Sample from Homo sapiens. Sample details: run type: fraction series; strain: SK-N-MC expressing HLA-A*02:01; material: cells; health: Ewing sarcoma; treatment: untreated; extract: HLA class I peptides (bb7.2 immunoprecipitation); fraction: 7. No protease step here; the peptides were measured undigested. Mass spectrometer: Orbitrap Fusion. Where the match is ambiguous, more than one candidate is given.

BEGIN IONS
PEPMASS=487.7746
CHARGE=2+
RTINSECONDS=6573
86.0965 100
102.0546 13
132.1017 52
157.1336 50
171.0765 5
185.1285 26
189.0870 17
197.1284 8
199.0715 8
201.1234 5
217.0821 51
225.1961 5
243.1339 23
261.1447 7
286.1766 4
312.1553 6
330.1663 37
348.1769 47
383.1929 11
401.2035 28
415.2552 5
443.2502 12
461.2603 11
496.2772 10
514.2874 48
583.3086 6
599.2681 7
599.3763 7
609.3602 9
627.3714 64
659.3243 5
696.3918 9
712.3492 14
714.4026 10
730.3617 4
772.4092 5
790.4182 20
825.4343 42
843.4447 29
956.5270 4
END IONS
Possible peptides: {"AITDLISEL": "99%"}
Formula: C43H75N9O16; Monoisotopic mass: 973.5332 Da; Explained intensity: 92%; Bonds covered: 7 of 8; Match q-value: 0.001
Peak identities:
- 132.1017: y(1)
- 261.1447: y(2)
- 348.1769: y(3)
- 461.2603: y(4)
- 790.4182: y(7)
- 185.1285: b(2)
- 286.1766: b(3)
- 401.2035: b(4)
- 514.2874: b(5)
- 627.3714: b(6)
- 714.4026: b(7)
- 843.4447: b(8)
- 243.1339: y(2)-H2O
- 330.1663: y(3)-H2O
- 443.2502: y(4)-H2O
- 772.4092: y(7)-H2O
- 383.1929: b(4)-H2O
- 496.2772: b(5)-H2O
- 609.3602: b(6)-H2O
- 696.3918: b(7)-H2O
- 825.4343: b(8)-H2O
- 157.1336: a(2)
- 599.3763: a(6)
- 189.0870: internal TD-CO
- 199.0715: internal TD-H2O
- 201.1234: internal IS
- 217.0821: internal TD
- 86.0965: imm. L/I
- 102.0546: imm. E